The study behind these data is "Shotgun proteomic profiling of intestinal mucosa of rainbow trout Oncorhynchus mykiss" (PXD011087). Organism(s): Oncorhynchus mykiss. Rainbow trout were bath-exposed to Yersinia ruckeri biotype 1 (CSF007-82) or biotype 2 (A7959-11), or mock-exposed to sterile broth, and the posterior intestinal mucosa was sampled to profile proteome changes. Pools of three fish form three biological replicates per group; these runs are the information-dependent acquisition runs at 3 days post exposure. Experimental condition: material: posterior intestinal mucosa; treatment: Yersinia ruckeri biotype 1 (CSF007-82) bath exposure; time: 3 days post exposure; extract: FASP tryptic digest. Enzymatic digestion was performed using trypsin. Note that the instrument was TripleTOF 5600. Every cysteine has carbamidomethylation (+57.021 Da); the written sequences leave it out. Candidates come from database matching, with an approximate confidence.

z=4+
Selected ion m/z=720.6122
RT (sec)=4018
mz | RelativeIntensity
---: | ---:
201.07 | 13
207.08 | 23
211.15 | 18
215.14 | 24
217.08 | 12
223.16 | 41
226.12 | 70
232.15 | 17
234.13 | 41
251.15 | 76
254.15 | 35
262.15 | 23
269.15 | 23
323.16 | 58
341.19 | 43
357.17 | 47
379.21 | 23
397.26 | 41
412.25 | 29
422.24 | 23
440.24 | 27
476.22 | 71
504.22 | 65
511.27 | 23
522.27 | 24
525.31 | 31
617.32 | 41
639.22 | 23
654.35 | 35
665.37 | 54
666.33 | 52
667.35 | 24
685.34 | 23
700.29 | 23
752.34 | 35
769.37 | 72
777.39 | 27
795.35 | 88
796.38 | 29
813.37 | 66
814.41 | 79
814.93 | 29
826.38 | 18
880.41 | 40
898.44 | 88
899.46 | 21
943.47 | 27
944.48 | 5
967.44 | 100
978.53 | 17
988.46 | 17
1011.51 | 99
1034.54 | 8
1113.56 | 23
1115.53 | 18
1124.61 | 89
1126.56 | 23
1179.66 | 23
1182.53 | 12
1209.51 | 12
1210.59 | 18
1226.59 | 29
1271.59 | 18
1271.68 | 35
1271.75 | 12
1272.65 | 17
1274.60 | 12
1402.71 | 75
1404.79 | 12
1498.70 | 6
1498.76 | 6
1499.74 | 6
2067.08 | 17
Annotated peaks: 223.16 [a2]; 226.12 [int PQ]; 251.15 [b2]; 341.19 [int PGVS]; 397.26 [y3]; 522.27 [b5-H2O]; 525.31 [y4]; 617.32 [int PQMFL]; 654.35 [y5]; 666.33 [b7-H2O]; 769.37 [y6]; 795.35 [b8-H2O]; 796.38 [b16-NH3++]; 813.37 [b8]; 814.41 [y13++]; 880.41 [y7-H2O]; 898.44 [y7]; 967.44 [b10]; 1011.51 [y8]; 1113.56 [b21++]; 1124.61 [y9]; 1271.68 [y10]; 1402.71 [y11]; 2067.08 [y18]
Putative peptide: LHSTTGSEPGVSVPQMFLIEDEQHLK (confident, 99%)
Modifications: none; Molecular formula: C126H199N33O42S; Matched intensity: 54%